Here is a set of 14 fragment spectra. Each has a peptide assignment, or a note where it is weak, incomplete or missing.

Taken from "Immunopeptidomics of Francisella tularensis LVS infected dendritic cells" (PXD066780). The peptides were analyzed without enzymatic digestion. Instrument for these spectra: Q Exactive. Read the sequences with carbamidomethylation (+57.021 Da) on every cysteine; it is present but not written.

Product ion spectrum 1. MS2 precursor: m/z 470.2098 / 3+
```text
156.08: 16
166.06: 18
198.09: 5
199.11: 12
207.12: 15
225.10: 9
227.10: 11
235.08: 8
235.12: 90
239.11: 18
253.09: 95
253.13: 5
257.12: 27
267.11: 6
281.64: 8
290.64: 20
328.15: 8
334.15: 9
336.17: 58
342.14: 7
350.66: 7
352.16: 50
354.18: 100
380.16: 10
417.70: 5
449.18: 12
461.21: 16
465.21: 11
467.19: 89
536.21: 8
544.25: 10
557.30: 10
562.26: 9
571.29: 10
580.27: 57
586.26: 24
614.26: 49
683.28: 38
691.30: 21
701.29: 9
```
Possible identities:
* DHVDFSQPEPHT	99%
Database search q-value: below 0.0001 | Source protein: Semaphorin-7A (Sema7a, Q9QUR8)
Ion assignments: 257.12 (y2), 354.18 (y3), 580.27 (y5), 290.64 (y5++), 253.09 (b2), 352.16 (b3), 467.19 (b4), 614.26 (b5), 701.29 (b6), 239.11 (y2-H2O), 336.17 (y3-H2O), 465.21 (y4-H2O), 562.26 (y5-H2O), 281.64 (y5-H2O++), 691.30 (y6-NH3), 235.08 (b2-H2O), 334.15 (b3-H2O), 449.18 (b4-H2O), 683.28 (b6-H2O), 342.14 (b6-H2O++), 225.10 (a2), 586.26 (a5), 199.11 (internal PE-CO), 207.12 (internal PH-CO), 227.10 (internal PE), 235.12 (internal PH), 461.21 (internal PEPH)

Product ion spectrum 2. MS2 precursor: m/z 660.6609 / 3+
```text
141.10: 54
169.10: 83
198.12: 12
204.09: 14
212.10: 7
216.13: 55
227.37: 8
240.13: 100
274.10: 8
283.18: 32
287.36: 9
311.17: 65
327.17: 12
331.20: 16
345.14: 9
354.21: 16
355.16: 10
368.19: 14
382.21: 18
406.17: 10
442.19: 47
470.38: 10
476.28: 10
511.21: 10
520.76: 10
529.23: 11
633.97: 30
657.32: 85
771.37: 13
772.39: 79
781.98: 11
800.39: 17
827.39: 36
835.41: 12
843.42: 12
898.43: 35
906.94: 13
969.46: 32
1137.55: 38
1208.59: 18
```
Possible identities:
* APAAAGPEAKSDAAPAASDSKP	90%
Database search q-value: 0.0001 | Source protein: Brain acid soluble protein 1 (Basp1, Q91XV3)
Ion assignments: 331.20 (y3), 772.39 (y8), 843.42 (y9), 771.37 (y16++), 835.41 (y18++), 169.10 (b2), 240.13 (b3), 311.17 (b4), 382.21 (b5), 1137.55 (b13), 1208.59 (b14), 657.32 (y7-H2O), 141.10 (a2), 283.18 (a4), 354.21 (a5), 198.12 (internal KS-H2O), 216.13 (internal KS), 274.10 (internal SDA), 327.17 (internal PAAS), 345.14 (internal SDAA), 355.16 (internal AGPE), 368.19 (internal PAAAG), 442.19 (internal PAASD), 529.23 (internal PAASDS)

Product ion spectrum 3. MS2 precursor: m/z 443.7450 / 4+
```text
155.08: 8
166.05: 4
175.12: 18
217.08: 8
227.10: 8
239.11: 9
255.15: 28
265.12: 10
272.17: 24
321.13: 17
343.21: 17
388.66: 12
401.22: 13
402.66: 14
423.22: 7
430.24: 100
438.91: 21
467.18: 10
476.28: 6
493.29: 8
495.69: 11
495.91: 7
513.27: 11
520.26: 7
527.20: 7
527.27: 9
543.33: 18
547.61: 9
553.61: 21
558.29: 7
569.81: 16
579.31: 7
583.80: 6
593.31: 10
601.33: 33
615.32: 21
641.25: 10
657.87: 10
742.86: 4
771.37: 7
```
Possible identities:
* DEQRFRKPTALSAPR	90%
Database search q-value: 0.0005 | Source protein: MOB kinase activator 3A (Mob3a, Q8BSU7)
Ion assignments: 175.12 (y1), 272.17 (y2), 343.21 (y3), 430.24 (y4), 543.33 (y5), 265.12 (b4++), 615.32 (b10++), 255.15 (y2-NH3), 217.08 (a2)

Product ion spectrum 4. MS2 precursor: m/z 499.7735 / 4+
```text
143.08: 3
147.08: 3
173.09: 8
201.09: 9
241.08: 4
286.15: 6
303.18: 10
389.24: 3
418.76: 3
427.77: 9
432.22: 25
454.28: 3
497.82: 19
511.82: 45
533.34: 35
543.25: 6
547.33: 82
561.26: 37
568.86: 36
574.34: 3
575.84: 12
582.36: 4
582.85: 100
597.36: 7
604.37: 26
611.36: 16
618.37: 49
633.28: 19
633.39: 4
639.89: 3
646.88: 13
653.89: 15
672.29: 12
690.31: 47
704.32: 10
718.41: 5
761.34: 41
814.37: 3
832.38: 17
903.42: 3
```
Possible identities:
* AKRRAVATPAAAAAEEERQ	99%
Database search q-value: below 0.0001 | Source protein: Large neutral amino acids transporter small subunit 1 (Slc7a5, Q9Z127)
Ion assignments: 147.08 (y1), 303.18 (y2), 432.22 (y3), 561.26 (y4), 690.31 (y5), 761.34 (y6), 832.38 (y7), 903.42 (y8), 427.77 (b8++), 511.82 (b10++), 547.33 (b11++), 582.85 (b12++), 618.37 (b13++), 653.89 (b14++), 718.41 (b15++), 286.15 (y2-NH3), 543.25 (y4-H2O), 672.29 (y5-H2O), 814.37 (y7-H2O), 418.76 (b8-H2O++), 574.34 (b12-NH3++), 143.08 (internal AA), 173.09 (internal AT), 201.09 (internal AE)

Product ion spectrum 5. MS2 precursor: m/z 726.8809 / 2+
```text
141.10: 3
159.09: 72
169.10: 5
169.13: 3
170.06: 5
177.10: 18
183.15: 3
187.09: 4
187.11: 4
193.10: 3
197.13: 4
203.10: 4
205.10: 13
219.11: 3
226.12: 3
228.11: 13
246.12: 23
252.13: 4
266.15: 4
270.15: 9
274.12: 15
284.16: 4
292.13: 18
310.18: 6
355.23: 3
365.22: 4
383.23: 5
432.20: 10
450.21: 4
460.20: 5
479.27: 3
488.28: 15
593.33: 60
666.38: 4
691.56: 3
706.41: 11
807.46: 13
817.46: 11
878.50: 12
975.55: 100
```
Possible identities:
* GFSWPATLPSVYK	99%
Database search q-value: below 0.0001 | Source protein: Adhesion G-protein coupled receptor G6 (Adgrg6, Q6F3F9)
Ion assignments: 310.18 (y2), 593.33 (y5), 706.41 (y6), 807.46 (y7), 878.50 (y8), 975.55 (y9), 488.28 (y9++), 205.10 (b2), 292.13 (b3), 479.27 (y9-H2O++), 187.09 (b2-H2O), 274.12 (b3-H2O), 460.20 (b4-H2O), 177.10 (a2), 141.10 (internal PA-CO), 169.10 (internal PA), 187.11 (internal SV), 252.13 (internal PAT-H2O), 266.15 (internal PSV-H2O), 270.15 (internal PAT), 284.16 (internal PSV), 383.23 (internal PATL), 159.09 (imm. W)

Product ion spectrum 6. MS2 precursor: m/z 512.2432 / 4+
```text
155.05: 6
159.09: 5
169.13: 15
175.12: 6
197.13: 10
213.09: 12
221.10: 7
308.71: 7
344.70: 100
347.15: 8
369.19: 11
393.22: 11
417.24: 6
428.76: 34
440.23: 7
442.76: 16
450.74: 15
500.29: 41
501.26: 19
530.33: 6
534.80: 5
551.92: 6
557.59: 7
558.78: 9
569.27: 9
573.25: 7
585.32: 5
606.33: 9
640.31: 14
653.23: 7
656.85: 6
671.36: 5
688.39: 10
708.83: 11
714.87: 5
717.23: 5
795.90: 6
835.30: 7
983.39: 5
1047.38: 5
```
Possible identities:
* GNM(+15.99)HYDTPDIRRFDPVP	90%
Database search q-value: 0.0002 | Source protein: Neuropilin-2 (Nrp2, O35375)
Ion assignments: 500.29 (y8++), 606.33 (y10++), 656.85 (y11++), 795.90 (y13++), 835.30 (b7), 1047.38 (b9), 197.13 (y2-H2O), 155.05 (b2-NH3), 717.23 (b6-NH3), 983.39 (b9-CH4SO)

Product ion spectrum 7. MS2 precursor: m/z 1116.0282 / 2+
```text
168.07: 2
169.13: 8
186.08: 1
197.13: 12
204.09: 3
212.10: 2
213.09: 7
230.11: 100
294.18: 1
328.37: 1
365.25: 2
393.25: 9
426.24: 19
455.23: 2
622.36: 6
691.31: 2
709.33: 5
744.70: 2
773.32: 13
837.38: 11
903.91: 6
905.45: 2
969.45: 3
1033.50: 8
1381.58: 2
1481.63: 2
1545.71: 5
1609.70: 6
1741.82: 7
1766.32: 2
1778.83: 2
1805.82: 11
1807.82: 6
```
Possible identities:
* GPDGKGM(+15.99)NPPSYYTQPVPVPN	90%
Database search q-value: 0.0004 | Source protein: Lipopolysaccharide-induced tumor necrosis factor-alpha factor homolog (Litaf, Q9JLJ0)
Ion assignments: 230.11 (y2), 426.24 (y4), 622.36 (y6), 455.23 (b5), 773.32 (b8), 1481.63 (b14), 1609.70 (b15), 1805.82 (b17), 212.10 (y2-H2O), 213.09 (y2-NH3), 709.33 (b8-CH4SO), 1545.71 (b15-CH4SO), 1741.82 (b17-CH4SO), 169.13 (internal PV-CO), 197.13 (internal PV), 294.18 (internal PVP), 393.25 (internal PVPV)

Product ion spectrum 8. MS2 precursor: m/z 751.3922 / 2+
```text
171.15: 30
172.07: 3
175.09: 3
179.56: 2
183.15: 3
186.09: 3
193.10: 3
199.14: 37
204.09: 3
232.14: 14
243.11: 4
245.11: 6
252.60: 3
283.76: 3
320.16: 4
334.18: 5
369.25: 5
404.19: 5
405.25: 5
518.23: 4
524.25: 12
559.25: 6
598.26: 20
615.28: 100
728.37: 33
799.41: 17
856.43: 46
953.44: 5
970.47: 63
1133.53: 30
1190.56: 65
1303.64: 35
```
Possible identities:
* VVLGYNGALPNGDRG	99%
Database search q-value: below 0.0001 | Source protein: E3 ubiquitin-protein ligase pellino homolog 2 (Peli2, Q8BST6)
Ion assignments: 232.14 (y2), 404.19 (y4), 518.23 (y5), 615.28 (y6), 728.37 (y7), 799.41 (y8), 856.43 (y9), 970.47 (y10), 1133.53 (y11), 1190.56 (y12), 1303.64 (y13), 199.14 (b2), 369.25 (b4), 598.26 (y6-NH3), 953.44 (y10-NH3), 171.15 (a2), 172.07 (internal NG), 243.11 (internal NGA), 334.18 (internal LGY)

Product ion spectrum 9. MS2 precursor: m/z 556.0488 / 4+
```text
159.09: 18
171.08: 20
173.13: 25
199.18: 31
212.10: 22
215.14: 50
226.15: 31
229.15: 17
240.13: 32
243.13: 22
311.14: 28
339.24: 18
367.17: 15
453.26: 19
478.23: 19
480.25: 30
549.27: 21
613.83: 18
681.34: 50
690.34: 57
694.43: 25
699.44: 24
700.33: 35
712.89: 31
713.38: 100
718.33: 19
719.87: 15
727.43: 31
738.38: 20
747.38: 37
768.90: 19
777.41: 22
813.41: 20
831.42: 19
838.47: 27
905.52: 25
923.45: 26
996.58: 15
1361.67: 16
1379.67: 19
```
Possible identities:
* EAQKSSSIASFKDPKISTSLP	60%
* anything else	40%
Ion assignments: 229.15 (y2), 718.33 (b7), 831.42 (b8), 1379.67 (b13), 690.34 (b13++), 727.43 (y7-H2O), 311.14 (b3-H2O), 700.33 (b7-H2O), 813.41 (b8-H2O), 1361.67 (b13-H2O), 681.34 (b13-H2O++), 339.24 (internal PKI), 478.23 (internal SFKD)

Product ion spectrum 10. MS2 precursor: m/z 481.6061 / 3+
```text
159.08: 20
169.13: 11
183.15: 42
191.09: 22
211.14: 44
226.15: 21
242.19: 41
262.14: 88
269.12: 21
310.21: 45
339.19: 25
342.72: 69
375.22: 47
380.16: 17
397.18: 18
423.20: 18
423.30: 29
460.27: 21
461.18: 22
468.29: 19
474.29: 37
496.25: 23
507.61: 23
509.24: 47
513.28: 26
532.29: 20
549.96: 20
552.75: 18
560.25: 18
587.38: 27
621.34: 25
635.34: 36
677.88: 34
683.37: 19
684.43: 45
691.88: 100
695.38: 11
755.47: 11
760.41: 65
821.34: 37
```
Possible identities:
* M(+15.99)ANQVKAPLVLKD	99%
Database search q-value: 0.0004 | Source protein: Parkinson disease protein 7 homolog (Park7, Q99LX0)
Ion assignments: 262.14 (y2), 375.22 (y3), 474.29 (y4), 587.38 (y5), 684.43 (y6), 342.72 (y6++), 755.47 (y7), 461.18 (b4), 560.25 (b5), 269.12 (b3-CH4SO), 397.18 (b4-CH4SO), 496.25 (b5-CH4SO), 695.38 (b7-CH4SO), 191.09 (a2), 460.27 (p-CH4SO+++), 310.21 (internal PLV), 423.30 (internal PLVL)

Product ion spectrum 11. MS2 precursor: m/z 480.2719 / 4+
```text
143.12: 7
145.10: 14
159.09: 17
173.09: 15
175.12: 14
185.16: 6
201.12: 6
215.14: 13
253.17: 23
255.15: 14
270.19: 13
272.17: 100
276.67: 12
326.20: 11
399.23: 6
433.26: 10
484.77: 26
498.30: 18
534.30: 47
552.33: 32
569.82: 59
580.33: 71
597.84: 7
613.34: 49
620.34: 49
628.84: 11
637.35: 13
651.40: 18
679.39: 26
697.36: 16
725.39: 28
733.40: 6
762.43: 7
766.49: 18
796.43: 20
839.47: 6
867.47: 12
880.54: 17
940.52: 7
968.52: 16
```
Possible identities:
* LRYFVTAVSRPGLGEPR	99%
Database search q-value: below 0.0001
Ion assignments: 175.12 (y1), 272.17 (y2), 725.39 (y7), 484.77 (y9++), 534.30 (y10++), 569.82 (y11++), 620.34 (y12++), 270.19 (b2), 433.26 (b3), 580.33 (b4), 679.39 (b5), 255.15 (y2-NH3), 253.17 (b2-NH3), 762.43 (b6-H2O), 637.35 (b11-NH3++), 552.33 (a4), 651.40 (a5), 145.10 (internal TA-CO), 173.09 (internal TA), 201.12 (internal VT)

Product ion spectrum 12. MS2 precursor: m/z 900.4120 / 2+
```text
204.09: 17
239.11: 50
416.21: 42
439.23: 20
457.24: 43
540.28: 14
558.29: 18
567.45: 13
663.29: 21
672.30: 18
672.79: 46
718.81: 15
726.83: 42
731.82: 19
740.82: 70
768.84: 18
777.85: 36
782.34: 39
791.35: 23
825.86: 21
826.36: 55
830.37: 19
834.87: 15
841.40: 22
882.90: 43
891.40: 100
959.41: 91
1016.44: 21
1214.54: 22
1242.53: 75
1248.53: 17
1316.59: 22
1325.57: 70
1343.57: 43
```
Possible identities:
* VCRHNYEGPETHTSL	99%
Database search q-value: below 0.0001
Ion assignments: 457.24 (y4), 558.29 (y5), 841.40 (y8), 416.21 (b3), 830.37 (b6), 959.41 (b7), 1016.44 (b8), 1242.53 (b10), 1343.57 (b11), 672.30 (b11++), 740.82 (b12++), 791.35 (b13++), 834.87 (b14++), 439.23 (y4-H2O), 540.28 (y5-H2O), 1325.57 (b11-H2O), 663.29 (b11-H2O++), 731.82 (b12-H2O++), 782.34 (b13-H2O++), 825.86 (b14-H2O++), 826.36 (b14-NH3++), 1214.54 (a10), 891.40 (p-H2O++), 239.11 (internal TH)

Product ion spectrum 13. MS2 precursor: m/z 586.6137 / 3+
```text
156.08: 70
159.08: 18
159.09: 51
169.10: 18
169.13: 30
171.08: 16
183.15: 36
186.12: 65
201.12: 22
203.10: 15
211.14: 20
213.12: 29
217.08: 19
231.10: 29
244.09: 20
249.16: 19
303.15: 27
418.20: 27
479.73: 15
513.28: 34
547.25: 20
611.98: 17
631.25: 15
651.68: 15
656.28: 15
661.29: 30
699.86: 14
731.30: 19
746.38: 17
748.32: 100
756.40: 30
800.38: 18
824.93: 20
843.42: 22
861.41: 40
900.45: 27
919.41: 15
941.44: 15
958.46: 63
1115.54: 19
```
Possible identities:
* NVTELNEPLSNEERN	90%
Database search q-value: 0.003 | Source protein: 14-3-3 protein gamma (Ywhag, P61982)
Ion assignments: 418.20 (y3), 547.25 (y4), 661.29 (y5), 748.32 (y6), 861.41 (y7), 958.46 (y8), 479.73 (y8++), 800.38 (b7), 731.30 (y6-NH3), 941.44 (y8-NH3), 186.12 (a2)

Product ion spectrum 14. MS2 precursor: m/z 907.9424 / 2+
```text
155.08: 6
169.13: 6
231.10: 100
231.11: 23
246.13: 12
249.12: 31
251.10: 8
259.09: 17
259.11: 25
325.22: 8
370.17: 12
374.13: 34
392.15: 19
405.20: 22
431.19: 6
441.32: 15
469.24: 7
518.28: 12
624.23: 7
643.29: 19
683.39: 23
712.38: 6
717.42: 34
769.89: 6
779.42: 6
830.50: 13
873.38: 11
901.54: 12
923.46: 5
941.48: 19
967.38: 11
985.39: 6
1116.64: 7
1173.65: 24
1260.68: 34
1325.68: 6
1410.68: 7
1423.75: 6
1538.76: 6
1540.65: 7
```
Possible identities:
* EFDYSGSQAIKALKEE	99%
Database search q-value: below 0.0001 | Source protein: Multifunctional protein CAD (Cad, B2RQC6)
Ion assignments: 405.20 (y3), 518.28 (y4), 717.42 (y6), 830.50 (y7), 901.54 (y8), 1116.64 (y10), 1173.65 (y11), 1260.68 (y12), 1423.75 (y13), 712.38 (y13++), 392.15 (b3), 985.39 (b9), 1410.68 (b13), 1538.76 (b14), 769.89 (b14++), 259.09 (y2-H2O), 259.11 (b2-H2O), 374.13 (b3-H2O), 624.23 (b5-H2O), 967.38 (b9-H2O), 249.12 (a2), 251.10 (internal YS), 441.32 (internal KALK)